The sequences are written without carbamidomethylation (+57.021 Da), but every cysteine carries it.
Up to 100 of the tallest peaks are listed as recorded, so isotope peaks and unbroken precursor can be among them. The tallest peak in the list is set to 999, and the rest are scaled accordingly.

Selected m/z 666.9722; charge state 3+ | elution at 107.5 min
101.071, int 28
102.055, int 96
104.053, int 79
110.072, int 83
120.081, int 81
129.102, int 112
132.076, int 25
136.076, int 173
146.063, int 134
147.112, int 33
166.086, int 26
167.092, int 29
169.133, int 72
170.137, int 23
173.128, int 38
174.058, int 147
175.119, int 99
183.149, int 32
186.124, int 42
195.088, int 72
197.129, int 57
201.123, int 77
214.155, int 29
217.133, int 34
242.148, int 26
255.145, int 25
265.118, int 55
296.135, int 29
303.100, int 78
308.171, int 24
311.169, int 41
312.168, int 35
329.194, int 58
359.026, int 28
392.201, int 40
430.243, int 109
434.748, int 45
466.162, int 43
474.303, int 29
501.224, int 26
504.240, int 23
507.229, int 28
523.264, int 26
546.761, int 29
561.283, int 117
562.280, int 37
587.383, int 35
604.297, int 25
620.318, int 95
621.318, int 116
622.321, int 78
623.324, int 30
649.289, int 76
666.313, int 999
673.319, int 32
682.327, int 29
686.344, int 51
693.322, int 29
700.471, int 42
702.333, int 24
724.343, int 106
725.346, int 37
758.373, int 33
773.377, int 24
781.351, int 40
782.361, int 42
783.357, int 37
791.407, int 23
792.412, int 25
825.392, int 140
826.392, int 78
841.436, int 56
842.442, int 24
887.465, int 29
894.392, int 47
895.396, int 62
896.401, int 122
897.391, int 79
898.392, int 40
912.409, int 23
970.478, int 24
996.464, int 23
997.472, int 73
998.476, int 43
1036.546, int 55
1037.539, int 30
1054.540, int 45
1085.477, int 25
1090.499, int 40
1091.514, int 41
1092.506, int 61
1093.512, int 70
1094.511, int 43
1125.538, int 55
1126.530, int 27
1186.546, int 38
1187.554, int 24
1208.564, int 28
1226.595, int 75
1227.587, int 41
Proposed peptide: [Acetyl]-MEYLGHTQTATYMTGPR
ID confidence: high
Could also be: none found
Precursor mass error: -1.4 ppm
Cleavages seen: 13 of 16
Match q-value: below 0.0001
Observed mass: 1997.895 Da
Peaks accounted for: 101.07 = immonium Q | 102.06 = immonium E | 104.05 = immonium M | 110.07 = immonium H | 136.08 = immonium Y | 146.06 = a1 | 174.06 = b1 | 175.12 = y1 | 255.15 = y2-NH3 | 296.14 = int(GHT) | 303.10 = b2 | 308.17 = int(LGH) | 329.19 = y3 | 430.24 = y4 | 466.16 = b3 | 561.28 = y5 | 673.32 = y12-H2O++ | 682.33 = y12++ | 702.33 = y13-NH3++ | 724.34 = y6 | 725.35 = y6 isotope | 758.37 = y14-H2O++ | 825.39 = y7 | 826.39 = y7 isotope | 997.47 = y9 | 998.48 = y9 isotope | 1085.48 = b9-H2O | 1125.54 = y10 | 1208.56 = y11-H2O | 1226.60 = y11

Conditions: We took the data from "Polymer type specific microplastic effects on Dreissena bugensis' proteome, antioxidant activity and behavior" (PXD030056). The sample was sourced from Dreissena rostriformis bugensis. Sample conditions: material: digestive gland. Digested with trypsin. Run on Q Exactive HF-X.